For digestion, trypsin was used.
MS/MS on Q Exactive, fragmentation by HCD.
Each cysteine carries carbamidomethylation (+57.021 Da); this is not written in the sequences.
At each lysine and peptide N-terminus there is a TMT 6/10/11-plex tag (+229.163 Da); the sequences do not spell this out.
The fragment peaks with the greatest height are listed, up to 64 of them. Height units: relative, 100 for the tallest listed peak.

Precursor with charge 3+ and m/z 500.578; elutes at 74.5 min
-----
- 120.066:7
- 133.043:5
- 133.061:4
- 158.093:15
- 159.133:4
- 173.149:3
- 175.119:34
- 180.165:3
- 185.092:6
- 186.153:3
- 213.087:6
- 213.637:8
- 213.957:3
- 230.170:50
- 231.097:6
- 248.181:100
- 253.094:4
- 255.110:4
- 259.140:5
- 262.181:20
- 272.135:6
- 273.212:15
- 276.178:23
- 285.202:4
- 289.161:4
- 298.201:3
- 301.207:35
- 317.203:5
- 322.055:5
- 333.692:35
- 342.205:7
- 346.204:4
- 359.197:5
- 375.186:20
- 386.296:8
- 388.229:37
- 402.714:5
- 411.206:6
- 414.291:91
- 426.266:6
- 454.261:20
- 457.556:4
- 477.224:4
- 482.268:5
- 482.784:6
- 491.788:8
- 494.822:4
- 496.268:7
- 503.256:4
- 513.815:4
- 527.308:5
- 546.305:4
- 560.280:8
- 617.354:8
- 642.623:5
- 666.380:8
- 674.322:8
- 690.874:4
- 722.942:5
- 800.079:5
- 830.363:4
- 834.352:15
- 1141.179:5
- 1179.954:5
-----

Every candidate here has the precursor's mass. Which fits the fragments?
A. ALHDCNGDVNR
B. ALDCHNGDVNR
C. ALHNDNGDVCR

The answer is A. b and y ions matched in the spectrum: 12 for A, 8 for B and 4 for C.

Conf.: very high, 99%
Fragment annotation: 414.29 -> b2; 230.17 -> tag ion; 388.23 -> y3; 301.21 -> b1; 333.69 -> b4++; 175.12 -> y1; 276.18 -> b3++; 273.21 -> a1; 158.09 -> y1-NH3; 834.35 -> y7; 386.30 -> a2; 674.32 -> y6; 666.38 -> b4; 560.28 -> y5; 272.14 -> y2-NH3; 133.04 -> immonium C(cam); 253.09 -> internal HD; 503.26 -> y4; 289.16 -> y2